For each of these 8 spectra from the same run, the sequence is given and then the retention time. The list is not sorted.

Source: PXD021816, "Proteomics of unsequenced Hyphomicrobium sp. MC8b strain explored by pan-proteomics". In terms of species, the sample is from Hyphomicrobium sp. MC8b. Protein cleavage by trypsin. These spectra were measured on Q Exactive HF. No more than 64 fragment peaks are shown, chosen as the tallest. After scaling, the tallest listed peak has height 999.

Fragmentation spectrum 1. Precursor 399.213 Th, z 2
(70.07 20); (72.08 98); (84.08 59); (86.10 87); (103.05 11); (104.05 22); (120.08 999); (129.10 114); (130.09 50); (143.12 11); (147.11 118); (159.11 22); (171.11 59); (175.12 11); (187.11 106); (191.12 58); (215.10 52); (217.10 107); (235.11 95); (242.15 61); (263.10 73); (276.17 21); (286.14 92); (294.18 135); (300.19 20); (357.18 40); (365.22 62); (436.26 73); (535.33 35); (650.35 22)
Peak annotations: imm F = 120.08, y_2 = 294.18, y_1 = 147.11, y_1-H2O = 129.10, internal DV-CO = 187.11, imm V = 72.08, a_2 = 235.11, internal DVA = 286.14, b_2 = 263.10, y_4 = 436.26, y_3 = 365.22, internal VAA = 242.15, internal VA = 171.11, imm K-NH3 = 84.08, internal DV = 215.10, y_1-NH3 = 130.09, internal DVAA = 357.18, y_5 = 535.33, y_6 = 650.35, y_2-H2O = 276.17, internal VA-CO = 143.12
ID: FDVAAFK (confidence 0.99)
Recorded at 52.8 min

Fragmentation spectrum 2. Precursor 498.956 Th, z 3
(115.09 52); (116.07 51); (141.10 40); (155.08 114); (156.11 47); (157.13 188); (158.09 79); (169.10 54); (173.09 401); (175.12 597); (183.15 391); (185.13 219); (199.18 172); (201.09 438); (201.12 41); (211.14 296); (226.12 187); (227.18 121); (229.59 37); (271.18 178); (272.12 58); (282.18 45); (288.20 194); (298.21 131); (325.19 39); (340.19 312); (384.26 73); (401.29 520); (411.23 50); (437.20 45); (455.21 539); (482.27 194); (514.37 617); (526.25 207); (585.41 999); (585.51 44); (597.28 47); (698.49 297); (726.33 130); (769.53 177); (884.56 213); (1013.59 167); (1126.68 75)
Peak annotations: y_5 = 585.41, y_4 = 514.37, y_1 = 175.12, internal PLED = 455.21, y_3 = 401.29, b_2 = 201.09, a_2 = 173.09, internal PL-CO = 183.15, internal PLE = 340.19, y_6 = 698.49, internal PL = 211.14, internal AL = 185.13, y_8 = 884.56, internal PLEDA = 526.25, y_2 = 288.20, internal AL-CO = 157.13, y_2-NH3 = 271.18, y_7 = 769.53, internal LL-CO = 199.18, y_9 = 1013.59, internal LAL = 298.21, b_7 = 726.33, internal LL = 227.18, y_1-NH3 = 158.09, y_10 = 1126.68, y_3-NH3 = 384.26, b_3 = 272.12, internal AP = 169.10, internal EAPL = 411.23, internal APL = 282.18, internal AP-CO = 141.10
ID: AEAPLEDALALLIR (confidence 0.99)
Recorded at 89.1 min

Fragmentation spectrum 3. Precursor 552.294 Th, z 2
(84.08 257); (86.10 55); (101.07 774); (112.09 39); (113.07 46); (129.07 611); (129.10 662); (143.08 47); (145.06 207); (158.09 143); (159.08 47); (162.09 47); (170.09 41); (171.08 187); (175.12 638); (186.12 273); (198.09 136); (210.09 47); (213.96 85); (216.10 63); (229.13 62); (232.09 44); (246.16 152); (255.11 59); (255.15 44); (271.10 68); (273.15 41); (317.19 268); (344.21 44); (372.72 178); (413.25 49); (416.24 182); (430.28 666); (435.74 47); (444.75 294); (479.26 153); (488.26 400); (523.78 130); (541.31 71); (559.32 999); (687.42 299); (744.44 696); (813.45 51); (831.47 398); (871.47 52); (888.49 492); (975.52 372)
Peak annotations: y_5 = 559.32, a_2 = 101.07, y_7 = 744.44, y_4 = 430.28, y_1 = 175.12, b_2 = 129.07, y_9 = 888.49, y_10^2+ = 488.26, y_8 = 831.47, y_10 = 975.52, y_6 = 687.42, y_9^2+ = 444.75, internal GK = 186.12, y_3 = 317.19, imm K-NH3 = 84.08, internal SG = 145.06, y_8^2+ = 416.24, y_7^2+ = 372.72, y_10-H2O^2+ = 479.26, y_2 = 246.16, y_1-NH3 = 158.09, b_3-H2O = 198.09, y_11^2+ = 523.78, y_5-H2O = 541.31, b_3 = 216.10, y_2-NH3 = 229.13, b_4-H2O = 255.11, imm L/I = 86.10, y_9-NH3 = 871.47, y_8-H2O = 813.45, y_4-NH3 = 413.25, internal AS = 159.08, y_9-H2O^2+ = 435.74, internal AA = 143.08, internal SGS = 232.09, y_6^2+ = 344.21, internal SGK-H2O = 255.15, internal SGK = 273.15, imm R-NH3 = 112.09
ID: GASGSGKELAAR (confidence 0.99)
Recorded at 7.0 min

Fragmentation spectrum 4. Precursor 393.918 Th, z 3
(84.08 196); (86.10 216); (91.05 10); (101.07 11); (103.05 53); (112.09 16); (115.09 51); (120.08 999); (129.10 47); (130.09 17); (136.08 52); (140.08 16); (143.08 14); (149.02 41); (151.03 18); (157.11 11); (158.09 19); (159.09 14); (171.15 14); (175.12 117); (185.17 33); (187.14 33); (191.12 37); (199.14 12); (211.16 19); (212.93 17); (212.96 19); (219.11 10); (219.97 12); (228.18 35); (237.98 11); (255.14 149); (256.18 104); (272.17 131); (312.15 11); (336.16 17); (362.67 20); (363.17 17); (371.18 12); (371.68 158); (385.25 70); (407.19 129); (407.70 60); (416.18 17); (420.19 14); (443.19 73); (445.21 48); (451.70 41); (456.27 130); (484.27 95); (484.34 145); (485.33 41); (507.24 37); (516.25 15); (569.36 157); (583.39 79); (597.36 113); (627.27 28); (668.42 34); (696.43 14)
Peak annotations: b_2-NH3^2+ = 120.08, imm L/I = 86.10, a_5 = 569.36, y_2-NH3 = 255.14, y_2 = 272.17, a_4 = 456.27, y_1 = 175.12, b_5 = 597.36, b_2 = 256.18, b_4 = 484.27, y_5 = 583.39, y_3 = 385.25, a_2 = 228.18, y_1-NH3 = 158.09, imm R-NH3 = 112.09, b_6 = 696.43, internal VV-CO = 171.15, internal VV = 199.14, y_1-H2O = 157.11
ID: RVPMLVVLPR (confidence 0.99)
Recorded at 57.1 min

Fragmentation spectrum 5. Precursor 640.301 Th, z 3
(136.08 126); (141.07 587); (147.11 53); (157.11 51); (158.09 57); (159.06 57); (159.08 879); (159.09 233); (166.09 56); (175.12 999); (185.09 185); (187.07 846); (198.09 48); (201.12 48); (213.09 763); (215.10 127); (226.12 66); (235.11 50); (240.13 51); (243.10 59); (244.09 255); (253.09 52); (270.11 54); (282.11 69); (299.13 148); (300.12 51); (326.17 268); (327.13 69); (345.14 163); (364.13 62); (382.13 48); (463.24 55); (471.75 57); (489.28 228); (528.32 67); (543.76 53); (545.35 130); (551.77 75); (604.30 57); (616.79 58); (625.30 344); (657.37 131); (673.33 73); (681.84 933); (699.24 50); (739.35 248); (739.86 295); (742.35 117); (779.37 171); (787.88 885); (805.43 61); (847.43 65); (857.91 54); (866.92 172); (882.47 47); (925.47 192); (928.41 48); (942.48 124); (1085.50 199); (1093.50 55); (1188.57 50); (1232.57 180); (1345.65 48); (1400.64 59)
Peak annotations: y_1 = 175.12, y_10^2+ = 681.84, y_12^2+ = 787.88, a_2 = 159.08, b_2 = 187.07, internal PD = 213.09, y_9^2+ = 625.30, y_11^2+ isotope = 739.86, internal PDI = 326.17, b_3 = 244.09, y_11^2+ = 739.35, y_8-NH3 = 1085.50, y_7-NH3 = 925.47, internal PD-CO = 185.09, y_9-NH3 = 1232.57, y_14^2+ = 866.92, y_12-NH3^2+ = 779.37, b_4 = 345.14, y_5-NH3 = 657.37, y_4 = 545.35, y_8^2+ = 551.77, y_10-NH3^2+ = 673.33, b_4-H2O = 327.13, y_4-NH3 = 528.32, y_6 = 805.43, y_9-NH3^2+ = 616.79, y_1-NH3 = 158.09, y_7^2+ = 471.75, y_7-NH3^2+ = 463.24, y_14-H2O^2+ = 857.91, y_1-H2O = 157.11, y_10-NH3 = 1345.65
ID: GEGTPDIFC[+57.0215]HMETLRR (confidence 0.99)
Recorded at 52.0 min

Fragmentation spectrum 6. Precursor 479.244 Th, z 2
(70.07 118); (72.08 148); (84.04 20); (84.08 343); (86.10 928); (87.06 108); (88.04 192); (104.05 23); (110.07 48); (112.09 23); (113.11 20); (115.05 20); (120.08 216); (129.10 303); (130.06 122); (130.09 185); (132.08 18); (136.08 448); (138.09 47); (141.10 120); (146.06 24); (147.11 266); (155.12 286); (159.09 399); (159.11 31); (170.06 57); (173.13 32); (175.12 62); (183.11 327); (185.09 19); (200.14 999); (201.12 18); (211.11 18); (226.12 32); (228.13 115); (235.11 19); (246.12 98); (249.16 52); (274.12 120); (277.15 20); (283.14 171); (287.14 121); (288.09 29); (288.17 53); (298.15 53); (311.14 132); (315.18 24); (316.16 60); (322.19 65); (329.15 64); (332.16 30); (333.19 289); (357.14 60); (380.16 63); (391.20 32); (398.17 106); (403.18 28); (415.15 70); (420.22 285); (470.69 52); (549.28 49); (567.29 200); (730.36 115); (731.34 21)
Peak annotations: a_2 = 200.14, imm L/I = 86.10, imm Y = 136.08, imm W = 159.09, imm K-NH3 = 84.08, y_1-H2O = 129.10, y_2 = 333.19, y_3 = 420.22, y_1 = 147.11, imm F = 120.08, y_4 = 567.29, y_1-NH3 = 130.09, internal YF-CO = 283.14, internal YF = 311.14, internal SW = 274.12, b_2 = 228.13, y_5 = 730.36, a_1 = 87.06, internal YFS = 398.17, internal SW-CO = 246.12, internal YFS-H2O = 380.16, y_2-NH3 = 316.16, internal LY-CO = 249.16, y_4-H2O = 549.28, b_3 = 391.20, y_2-H2O = 315.18, internal LY = 277.15, internal FS = 235.11, b_2-NH3 = 211.11
ID: NLYFSWK (confidence 0.99)
Recorded at 64.9 min

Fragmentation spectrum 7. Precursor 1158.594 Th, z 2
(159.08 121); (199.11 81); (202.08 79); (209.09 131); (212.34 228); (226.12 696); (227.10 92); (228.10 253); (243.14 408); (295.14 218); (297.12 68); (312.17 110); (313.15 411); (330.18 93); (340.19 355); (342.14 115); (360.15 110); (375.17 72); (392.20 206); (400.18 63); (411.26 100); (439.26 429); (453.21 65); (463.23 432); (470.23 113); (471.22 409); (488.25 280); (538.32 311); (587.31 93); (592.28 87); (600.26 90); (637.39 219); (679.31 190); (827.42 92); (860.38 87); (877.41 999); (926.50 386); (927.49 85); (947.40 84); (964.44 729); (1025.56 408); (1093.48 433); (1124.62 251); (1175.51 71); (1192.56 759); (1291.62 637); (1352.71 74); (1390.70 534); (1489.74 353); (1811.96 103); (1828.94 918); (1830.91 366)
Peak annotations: y_8 = 877.41, y_17 = 1828.94, y_11 = 1192.56, y_9 = 964.44, y_12 = 1291.62, y_13 = 1390.70, y_10 = 1093.48, y_4 = 463.23, internal PELV = 439.26, b_5-NH3 = 471.22, b_10 = 1025.56, internal NK = 243.14, b_9 = 926.50, internal PEL = 340.19, y_14 = 1489.74, internal PELVV = 538.32, b_5 = 488.25, b_3-H2O = 228.10, b_11 = 1124.62, internal PELVVV = 637.39, y_3 = 392.20, y_6 = 679.31, internal PE-H2O = 209.09, b_2 = 159.08, b_4-H2O = 342.14, b_5-H2O = 470.23, internal SNK-H2O = 312.17, b_4 = 360.15, internal SNK = 330.18, internal PE = 227.10, b_8 = 827.42, internal PTSEAN = 600.26, y_8-NH3 = 860.38, y_5 = 592.28, b_18^2+ = 927.49, y_9-NH3 = 947.40, internal PT = 199.11, internal SN = 202.08, y_3-NH3 = 375.17, y_11-NH3 = 1175.51
ID: ASSNKPELVVVVESPTSEANMK (confidence 0.99)
Recorded at 52.9 min

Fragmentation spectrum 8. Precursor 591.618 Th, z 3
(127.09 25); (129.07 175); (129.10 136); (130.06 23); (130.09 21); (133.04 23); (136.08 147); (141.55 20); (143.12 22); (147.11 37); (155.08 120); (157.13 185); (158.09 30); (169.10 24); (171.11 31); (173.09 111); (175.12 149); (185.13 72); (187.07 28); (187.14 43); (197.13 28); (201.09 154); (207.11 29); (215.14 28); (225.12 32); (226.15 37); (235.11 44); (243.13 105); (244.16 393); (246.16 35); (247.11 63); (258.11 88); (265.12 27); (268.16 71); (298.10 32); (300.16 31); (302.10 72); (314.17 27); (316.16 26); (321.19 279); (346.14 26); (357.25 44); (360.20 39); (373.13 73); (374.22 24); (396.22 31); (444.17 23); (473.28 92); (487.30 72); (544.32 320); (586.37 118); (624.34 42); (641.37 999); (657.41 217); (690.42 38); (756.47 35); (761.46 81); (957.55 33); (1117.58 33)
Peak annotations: y_6 = 641.37, y_5 = 544.32, y_6^2+ = 321.19, b_2 = 201.09, y_1 = 175.12, internal PG = 155.08, a_2 = 173.09, internal EL = 243.13, y_4 = 487.30, internal LPG = 268.16, y_6-NH3 = 624.34, y_2 = 246.16, internal EL-H2O = 225.12, internal PGLQ = 396.22, internal GL = 171.11, internal LEG = 300.16, y_1-NH3 = 158.09, internal EG = 187.07, internal EL-CO = 215.14, b_3 = 314.17, internal PG-CO = 127.09, y_3 = 374.22, internal GL-CO = 143.12
ID: AELEGEMGDSLPGLQAR (confidence 0.90)
Likely co-fragmented peptide: GAEYAVSFLPK [z=2] - b_2 = 129.07, y_1 = 147.11, y_2 = 244.16, b_3 = 258.11, y_3 = 357.25, y_6 = 690.42, y_7 = 761.46
Recorded at 65.4 min